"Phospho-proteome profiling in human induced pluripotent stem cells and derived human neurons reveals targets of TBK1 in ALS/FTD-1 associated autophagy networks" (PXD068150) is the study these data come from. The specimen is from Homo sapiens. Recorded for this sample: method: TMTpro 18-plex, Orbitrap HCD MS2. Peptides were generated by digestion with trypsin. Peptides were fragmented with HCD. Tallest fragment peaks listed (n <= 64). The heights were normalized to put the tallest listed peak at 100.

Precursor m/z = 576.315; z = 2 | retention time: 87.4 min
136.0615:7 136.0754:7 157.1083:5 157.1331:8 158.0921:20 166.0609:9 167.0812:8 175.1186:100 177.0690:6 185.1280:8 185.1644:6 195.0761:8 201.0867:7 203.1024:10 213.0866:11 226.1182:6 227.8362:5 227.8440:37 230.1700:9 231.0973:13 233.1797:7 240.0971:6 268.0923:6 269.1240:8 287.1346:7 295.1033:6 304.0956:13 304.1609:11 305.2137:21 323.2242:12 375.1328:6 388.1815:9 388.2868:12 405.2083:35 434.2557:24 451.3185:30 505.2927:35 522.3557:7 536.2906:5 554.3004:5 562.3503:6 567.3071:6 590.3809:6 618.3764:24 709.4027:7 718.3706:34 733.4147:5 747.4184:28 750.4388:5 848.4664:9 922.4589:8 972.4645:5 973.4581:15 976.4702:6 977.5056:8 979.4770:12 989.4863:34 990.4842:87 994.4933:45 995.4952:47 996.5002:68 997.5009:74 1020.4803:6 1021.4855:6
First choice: [+304.2071]-EALETER
Posterior probability: 99%
Elemental formula: C42[13C]7H83N11[15N]2O18
Theoretical neutral mass: 1150.6155 Da
Matched intensity: 34%
Bond coverage: 6 of 6
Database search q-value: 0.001
Protein's organism: Homo sapiens
Measured neutral mass: 1150.615 Da
Fragment assignments:
y1-H2O	157.1083
y1-NH3	158.0921
y1	175.1186
y2-NH3	287.1346
y2	304.1609
tag ion	305.2137
y3-NH3	388.1815
y3	405.2083
b1	434.2557
b2	505.2927
precursor-H2O^2	567.3071
a3	590.3809
b3	618.3764
y6	718.3706
b4	747.4184
b5	848.4664
b6	977.5056